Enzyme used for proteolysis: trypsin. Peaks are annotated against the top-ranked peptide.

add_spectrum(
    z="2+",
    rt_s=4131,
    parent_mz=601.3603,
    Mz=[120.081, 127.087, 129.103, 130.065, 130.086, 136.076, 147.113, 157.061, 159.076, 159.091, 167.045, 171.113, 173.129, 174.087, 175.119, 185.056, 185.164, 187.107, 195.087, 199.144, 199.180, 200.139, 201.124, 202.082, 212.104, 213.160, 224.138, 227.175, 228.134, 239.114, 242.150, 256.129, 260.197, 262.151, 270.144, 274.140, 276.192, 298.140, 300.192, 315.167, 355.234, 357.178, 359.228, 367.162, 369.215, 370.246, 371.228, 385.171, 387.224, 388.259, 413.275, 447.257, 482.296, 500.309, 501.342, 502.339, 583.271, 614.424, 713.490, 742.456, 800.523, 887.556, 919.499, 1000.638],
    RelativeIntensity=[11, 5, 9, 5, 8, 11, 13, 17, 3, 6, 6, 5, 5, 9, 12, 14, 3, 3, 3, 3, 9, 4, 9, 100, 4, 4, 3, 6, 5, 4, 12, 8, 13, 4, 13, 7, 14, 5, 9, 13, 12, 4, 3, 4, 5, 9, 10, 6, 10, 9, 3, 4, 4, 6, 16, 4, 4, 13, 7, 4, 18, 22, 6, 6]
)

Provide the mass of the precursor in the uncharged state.
From (m/z − 1.00728) × 2 we get 1200.706 Da.

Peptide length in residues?
It has 11 residues.

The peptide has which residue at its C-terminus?
Lysine, K.

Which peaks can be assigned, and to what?
147.113 y1 +K
260.197 y2 +L
388.259 y3 +Q
501.342 y4 +L
614.424 y5 +I
713.490 y6 +V
800.523 y7 +S
887.556 y8 +S
1000.638 y9 +L
202.082 b2 +SN
315.167 b3 +L
129.103 y1-H2O
130.086 y1-NH3
370.246 y3-H2O
371.228 y3-NH3
185.056 b2-NH3
298.140 b3-NH3
385.171 b4-NH3
174.087 a2
173.129 internal LS-CO
185.164 internal VI-CO
187.107 internal SV
199.180 internal IL-CO
200.139 internal NL-CO
201.124 internal LS
213.160 internal VI
227.175 internal IL
228.134 internal NL
242.150 internal LQ
256.129 internal SSV-H2O
274.140 internal SSV
300.192 internal SVI
355.234 internal ILQ
387.224 internal LSSV
413.275 internal SVIL

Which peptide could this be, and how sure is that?
SNLSSVILQLK 0.99

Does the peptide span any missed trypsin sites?
It has none.

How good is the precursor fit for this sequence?
The error is -1.4 ppm, given a calculated m/z of 601.3612.

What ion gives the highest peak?
m/z 202.082 is due to b2, that is, the first 2 residues (SN), charge 1+.